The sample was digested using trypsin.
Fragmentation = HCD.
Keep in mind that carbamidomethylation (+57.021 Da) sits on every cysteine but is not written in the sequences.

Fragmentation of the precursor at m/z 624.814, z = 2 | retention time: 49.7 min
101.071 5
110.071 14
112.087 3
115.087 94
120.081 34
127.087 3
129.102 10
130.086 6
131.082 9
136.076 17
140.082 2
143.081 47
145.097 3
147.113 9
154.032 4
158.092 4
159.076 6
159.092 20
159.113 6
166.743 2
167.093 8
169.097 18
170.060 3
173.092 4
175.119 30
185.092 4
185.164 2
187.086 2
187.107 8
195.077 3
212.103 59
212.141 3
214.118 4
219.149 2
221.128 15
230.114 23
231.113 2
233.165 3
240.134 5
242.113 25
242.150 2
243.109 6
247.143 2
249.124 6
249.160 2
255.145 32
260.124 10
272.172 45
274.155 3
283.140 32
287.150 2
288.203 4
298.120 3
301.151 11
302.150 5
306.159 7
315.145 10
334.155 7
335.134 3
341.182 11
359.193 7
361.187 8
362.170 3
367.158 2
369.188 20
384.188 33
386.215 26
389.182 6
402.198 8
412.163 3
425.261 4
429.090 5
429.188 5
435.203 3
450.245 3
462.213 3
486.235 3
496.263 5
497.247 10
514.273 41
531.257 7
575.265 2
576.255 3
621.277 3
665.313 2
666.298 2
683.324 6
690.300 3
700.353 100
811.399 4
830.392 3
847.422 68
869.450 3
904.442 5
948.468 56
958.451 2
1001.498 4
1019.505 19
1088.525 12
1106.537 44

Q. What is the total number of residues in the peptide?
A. 10 amino acid residues.

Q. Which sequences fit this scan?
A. [Carbamyl]-VSATFWQNPR - very high, 99%

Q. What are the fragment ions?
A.
175.119 → y1
272.172 → y2
386.215 → y3
514.273 → y4
700.353 → y5
847.422 → y6
948.468 → y7
1019.505 → y8
1106.537 → y9
143.081 → b1
230.114 → b2
301.151 → b3
402.198 → b4
158.092 → y1-NH3
255.145 → y2-NH3
369.188 → y3-NH3
496.263 → y4-H2O
497.247 → y4-NH3
683.324 → y5-NH3
830.392 → y6-NH3
1001.498 → y8-H2O
1088.525 → y9-H2O
212.103 → b2-H2O
283.140 → b3-H2O
384.188 → b4-H2O
531.257 → b5-H2O
115.087 → a1
131.082 → SA-CO internal
145.097 → AT-CO internal
159.076 → SA internal
173.092 → AT internal
221.128 → TF-CO internal
231.113 → TF-H2O internal
242.113 → SAT-H2O internal
243.109 → QN internal
249.124 → TF internal
260.124 → SAT internal
287.150 → WQ-CO internal
306.159 → FW-CO internal
315.145 → WQ internal
334.155 → FW internal
429.188 → WQN internal
435.203 → TFW internal
462.213 → FWQ internal
576.255 → FWQN internal
101.071 → Imm-Q
112.087 → Imm-R-NH3
120.081 → Imm-F
159.092 → Imm-W

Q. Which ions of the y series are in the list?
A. y1, y2, y3, y4, y5, y6, y7, y8 and y9.

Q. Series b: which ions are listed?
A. b1, b2, b3 and b4.

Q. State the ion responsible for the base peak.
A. The annotation at m/z 700.353 is y5, which stands for the last 5 residues (WQNPR), charge 1+.